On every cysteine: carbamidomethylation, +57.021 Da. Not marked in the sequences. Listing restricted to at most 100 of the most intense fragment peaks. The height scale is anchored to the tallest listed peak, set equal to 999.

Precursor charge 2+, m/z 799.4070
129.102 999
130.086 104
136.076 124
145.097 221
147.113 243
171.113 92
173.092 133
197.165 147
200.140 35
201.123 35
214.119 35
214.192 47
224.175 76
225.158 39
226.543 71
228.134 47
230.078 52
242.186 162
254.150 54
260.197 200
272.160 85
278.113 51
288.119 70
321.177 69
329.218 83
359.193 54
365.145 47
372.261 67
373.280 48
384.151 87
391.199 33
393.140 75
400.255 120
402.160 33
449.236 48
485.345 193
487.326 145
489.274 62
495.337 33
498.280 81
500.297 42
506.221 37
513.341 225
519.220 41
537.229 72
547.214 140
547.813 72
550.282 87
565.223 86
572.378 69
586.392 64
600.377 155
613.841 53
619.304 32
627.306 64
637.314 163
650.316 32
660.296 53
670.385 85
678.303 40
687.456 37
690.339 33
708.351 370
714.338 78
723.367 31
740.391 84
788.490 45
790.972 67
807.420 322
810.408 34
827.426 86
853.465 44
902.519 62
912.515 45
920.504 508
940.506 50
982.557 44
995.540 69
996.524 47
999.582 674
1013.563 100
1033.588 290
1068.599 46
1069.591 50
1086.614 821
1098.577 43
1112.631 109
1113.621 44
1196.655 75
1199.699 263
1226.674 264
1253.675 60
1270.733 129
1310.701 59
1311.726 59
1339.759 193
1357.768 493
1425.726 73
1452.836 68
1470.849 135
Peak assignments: y1-H2O = 129.10; y1-NH3 = 130.09; imm(Y) = 136.08; a2 = 145.10; y1 = 147.11; b2 = 173.09; int. DGG = 230.08; int. GGY = 278.11; b3 = 288.12; y3 = 321.18; int. VAST = 359.19; b5-H2O = 384.15; int. GGYI = 391.20; int. DGGY = 393.14; b5 = 402.16; y4 = 449.24; a6 = 537.23; b6-H2O = 547.21; y5 = 550.28; b6 = 565.22; y6-H2O = 619.30; y6 = 637.31; a7 = 650.32; b7-H2O = 660.30; b7 = 678.30; y7-H2O = 690.34; y7 = 708.35; y8 = 807.42; y9 = 920.50; y10 = 1033.59; y11 = 1196.66; y12 = 1253.68; y13 = 1310.70; y14 = 1425.73
Candidate: TADGGYILVASTQSSK - confident
Modified residues: none; Formula: C68H112N18O26; Monoisotopic mass: 1596.7995 Da; Error: -0.0 ppm; Share of listed intensity explained: 40%; Backbone bonds with an ion: 13 of 15; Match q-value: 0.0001; From protein: Fibronectin type-III domain-containing protein (Ferpe_1845, H9UEF3); Protein positions: 756-771; Residues whose order the peaks leave open: T1-A2

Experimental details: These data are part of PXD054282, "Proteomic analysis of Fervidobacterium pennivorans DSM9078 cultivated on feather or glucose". The sample originates from Fervidobacterium pennivorans DSM 9078. Sample conditions: strain: DSM 9078; genome: CP003260. Digestion of the proteins employed trypsin. Measurements were performed with Orbitrap Exploris 480 as the instrument.